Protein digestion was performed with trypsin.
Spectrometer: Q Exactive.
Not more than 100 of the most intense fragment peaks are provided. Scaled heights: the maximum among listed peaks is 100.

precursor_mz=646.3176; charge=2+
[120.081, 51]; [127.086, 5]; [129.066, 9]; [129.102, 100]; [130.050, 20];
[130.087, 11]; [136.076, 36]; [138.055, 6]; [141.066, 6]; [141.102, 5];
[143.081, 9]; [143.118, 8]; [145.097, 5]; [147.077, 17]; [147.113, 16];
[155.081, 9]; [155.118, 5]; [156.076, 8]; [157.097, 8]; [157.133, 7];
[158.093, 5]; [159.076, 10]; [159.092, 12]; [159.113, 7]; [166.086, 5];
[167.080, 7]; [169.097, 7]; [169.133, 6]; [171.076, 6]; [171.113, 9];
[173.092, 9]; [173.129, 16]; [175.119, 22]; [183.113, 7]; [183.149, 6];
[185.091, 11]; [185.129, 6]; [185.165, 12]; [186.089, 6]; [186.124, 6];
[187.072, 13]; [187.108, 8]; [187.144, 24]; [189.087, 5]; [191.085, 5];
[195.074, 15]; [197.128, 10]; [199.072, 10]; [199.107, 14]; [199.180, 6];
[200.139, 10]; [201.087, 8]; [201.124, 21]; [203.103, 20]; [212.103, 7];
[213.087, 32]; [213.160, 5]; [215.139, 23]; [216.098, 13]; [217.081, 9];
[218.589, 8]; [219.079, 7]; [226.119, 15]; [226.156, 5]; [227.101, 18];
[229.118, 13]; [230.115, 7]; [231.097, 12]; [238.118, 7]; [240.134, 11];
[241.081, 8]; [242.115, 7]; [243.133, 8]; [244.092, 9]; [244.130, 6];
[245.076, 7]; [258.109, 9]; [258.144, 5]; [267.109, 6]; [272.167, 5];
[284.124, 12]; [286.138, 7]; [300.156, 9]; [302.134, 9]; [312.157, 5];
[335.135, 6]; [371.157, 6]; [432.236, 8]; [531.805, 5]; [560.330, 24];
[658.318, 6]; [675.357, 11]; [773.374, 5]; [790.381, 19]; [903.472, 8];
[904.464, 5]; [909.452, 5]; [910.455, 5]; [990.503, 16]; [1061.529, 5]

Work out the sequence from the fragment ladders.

The precursor at m/z 646.3176 with charge 2+ has a neutral mass of 1290.621 Da.

The y series goes from the C-terminus, and its starting value is water plus a proton (19.018):
y1 147.113: +128.095 = K
y? 560.330: +413.217 = an unassigned stretch
y? 675.357: +115.027 = D
y? 790.381: +115.024 = D
y? 903.472: +113.091 = L/I
y? 990.503: +87.031 = S
y? 1061.529: +71.026 = A
Going from the last y ion to the whole peptide (MH+): 230.10 = a gap consistent with E + T, or M + V

b series (read from the N-terminus; start 1.007, a proton):
b1 130.050: +129.043 = maybe E
b2 231.097: +101.047 = T
b3 302.134: +71.037 = A

Together the steps give <gap 129.043>TASLDD<gap 413.217>K, with each open stretch written as its mass. L stands for leucine or isoleucine, which have the same mass.

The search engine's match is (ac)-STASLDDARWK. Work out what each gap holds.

(ac)-S accounts for the 129.043 gap (calc. 129.043).
ARW accounts for the 413.217 gap (calc. 413.218).
Whole peptide: calculated 1290.620 Da, measured 1290.621.

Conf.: almost certain
Matched peaks: {"y1": 147.113, "y4": 560.330, "y5": 675.357, "y6": 790.381, "y7": 903.472, "y8": 990.503, "y9": 1061.529, "b1": 130.050, "b2": 231.097, "b3": 302.134, "y1-H2O": 129.102, "y1-NH3": 130.087, "b2-H2O": 213.087, "b3-H2O": 284.124, "b4-H2O": 371.157, "a2": 203.103, "immonium W": 159.092}